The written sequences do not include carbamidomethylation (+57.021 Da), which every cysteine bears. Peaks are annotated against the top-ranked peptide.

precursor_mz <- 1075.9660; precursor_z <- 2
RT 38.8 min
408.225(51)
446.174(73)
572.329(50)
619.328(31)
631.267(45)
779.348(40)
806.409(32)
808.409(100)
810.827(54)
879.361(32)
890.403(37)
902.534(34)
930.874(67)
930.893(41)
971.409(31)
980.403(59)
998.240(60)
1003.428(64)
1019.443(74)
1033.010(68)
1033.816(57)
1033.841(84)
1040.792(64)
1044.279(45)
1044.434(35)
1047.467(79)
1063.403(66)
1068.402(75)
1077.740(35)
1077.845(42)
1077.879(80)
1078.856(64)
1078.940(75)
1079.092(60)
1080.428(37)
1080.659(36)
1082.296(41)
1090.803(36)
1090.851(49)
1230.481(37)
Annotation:
  408.23 y3 +NFK
  806.41 y7
  446.17 b3 +RCE
  779.35 b6 +SFV
  1230.48 b10
Leading candidate: RCESFVFSGCDGNLNNFK
Posterior probability: 90%
PTMs: only the fixed ones | Formula: C91H135N27O30S2 | Precursor mass error: -6.3 ppm | Cleavages seen: 5 of 17 | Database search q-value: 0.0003 | Neutral mass: 2149.917 Da | Stretches of unproven order: R1-E3, S4-V6, F7-C10, G12-N15, N16-K18

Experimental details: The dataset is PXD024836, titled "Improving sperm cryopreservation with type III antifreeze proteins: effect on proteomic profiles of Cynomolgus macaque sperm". The sample: organism: Macaca fascicularis; material: sperm. Digest: trypsin. The mass spectrometer used for acquisition was timsTOF Pro.